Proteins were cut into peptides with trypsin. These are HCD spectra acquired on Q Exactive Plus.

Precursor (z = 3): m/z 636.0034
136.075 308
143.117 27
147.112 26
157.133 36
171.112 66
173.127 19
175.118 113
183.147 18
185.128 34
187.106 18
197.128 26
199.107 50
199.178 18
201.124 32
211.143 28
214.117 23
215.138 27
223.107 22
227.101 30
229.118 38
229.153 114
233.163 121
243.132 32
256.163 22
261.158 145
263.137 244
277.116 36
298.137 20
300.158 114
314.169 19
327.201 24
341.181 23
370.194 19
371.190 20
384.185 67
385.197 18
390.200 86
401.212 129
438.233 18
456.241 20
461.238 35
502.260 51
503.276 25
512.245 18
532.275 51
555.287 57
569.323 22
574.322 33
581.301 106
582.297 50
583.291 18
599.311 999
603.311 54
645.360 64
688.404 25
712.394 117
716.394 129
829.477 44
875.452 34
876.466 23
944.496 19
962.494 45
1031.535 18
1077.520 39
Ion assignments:
175.118 y1
401.212 y3
502.260 y4
599.311 y5
300.158 y5++
712.394 y6
875.452 y7
438.233 y7++
962.494 y8
1077.520 y9
261.158 b2
390.200 b3
574.322 b5
645.360 b6
716.394 b7
829.477 b8
944.496 b9
1031.535 b10
384.185 y3-NH3
581.301 y5-H2O
233.163 a2
688.404 a7
157.133 internal LA-CO
171.112 internal PT-CO
183.147 internal IP-CO
185.128 internal LA
199.107 internal PT
201.124 internal LD-CO
211.143 internal IP
214.117 internal AAA
215.138 internal EL-CO
227.101 internal PE
229.118 internal LD
243.132 internal EL
256.163 internal LAA
277.116 internal FE
314.169 internal ELA
327.201 internal LAAA
371.190 internal AALD
461.238 internal FELA
136.075 imm(Y)
Top candidate: IFELAAALDSYIPTPER
Match confidence: 0.99
Chemical formula: C88H136N20O27 | Monoisotopic mass: 1904.9884 Da | Backbone bonds with an ion: 13 of 16 | Residues the ladder does not order: I1-F2, L4-A5, P15-E16